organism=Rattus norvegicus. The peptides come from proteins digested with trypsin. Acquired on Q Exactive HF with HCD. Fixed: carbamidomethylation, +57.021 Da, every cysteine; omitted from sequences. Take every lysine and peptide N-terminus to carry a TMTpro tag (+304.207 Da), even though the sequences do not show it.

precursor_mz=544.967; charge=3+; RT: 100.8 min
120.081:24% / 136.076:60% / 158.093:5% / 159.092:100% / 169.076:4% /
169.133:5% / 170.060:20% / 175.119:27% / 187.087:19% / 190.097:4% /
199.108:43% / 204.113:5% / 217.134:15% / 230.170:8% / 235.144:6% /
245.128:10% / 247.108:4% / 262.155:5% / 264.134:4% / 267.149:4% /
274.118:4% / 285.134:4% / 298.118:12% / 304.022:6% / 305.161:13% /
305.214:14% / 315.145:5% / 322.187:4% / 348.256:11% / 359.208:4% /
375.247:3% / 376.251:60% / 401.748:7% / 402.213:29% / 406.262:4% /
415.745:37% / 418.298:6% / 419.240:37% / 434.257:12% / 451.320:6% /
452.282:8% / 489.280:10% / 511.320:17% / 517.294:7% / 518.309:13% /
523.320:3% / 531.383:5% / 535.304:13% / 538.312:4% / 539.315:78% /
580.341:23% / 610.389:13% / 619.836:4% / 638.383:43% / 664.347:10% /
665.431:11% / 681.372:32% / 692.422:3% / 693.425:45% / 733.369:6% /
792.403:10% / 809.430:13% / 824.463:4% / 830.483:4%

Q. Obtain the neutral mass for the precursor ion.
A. With 1.00728 as the proton mass, (m/z − 1.00728) × 3 = 1631.879 Da.

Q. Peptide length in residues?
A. Residues: 10.

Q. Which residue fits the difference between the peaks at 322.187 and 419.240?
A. Gap: 97.053 | Match: proline (P) | Residue mass: 97.053

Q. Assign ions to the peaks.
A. 175.119 -> y1, 322.187 -> y2, 419.240 -> y3, 518.309 -> y4, 681.372 -> y5, 809.430 -> y6, 376.251 -> b1, 539.315 -> b2, 638.383 -> b3, 824.463 -> b4, 158.093 -> y1-NH3, 305.161 -> y2-NH3, 402.213 -> y3-NH3, 664.347 -> y5-NH3, 792.403 -> y6-NH3, 348.256 -> a1, 511.320 -> a2, 610.389 -> a3, 217.134 -> int(PF-CO), 245.128 -> int(PF), 315.145 -> int(WQ), 120.081 -> F immonium, 136.076 -> Y immonium, 159.092 -> W immonium, 305.214 -> cleaved tag

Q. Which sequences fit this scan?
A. AYVWQYVPFR
Confidence in the match: secure
Competing matches: none

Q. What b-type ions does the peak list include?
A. b1, b2, b3 and b4.

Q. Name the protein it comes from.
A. Dehydrogenase/reductase (SDR family) member 7 (Dhrs7l1, Q6I7R1), residues 293 to 302; number of other genes with the same peptide: 2.

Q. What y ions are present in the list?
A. y1, y2, y3, y4, y5 and y6.

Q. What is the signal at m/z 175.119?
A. m/z 175.119 is due to y1, that is, the last residue (R), charge 1+.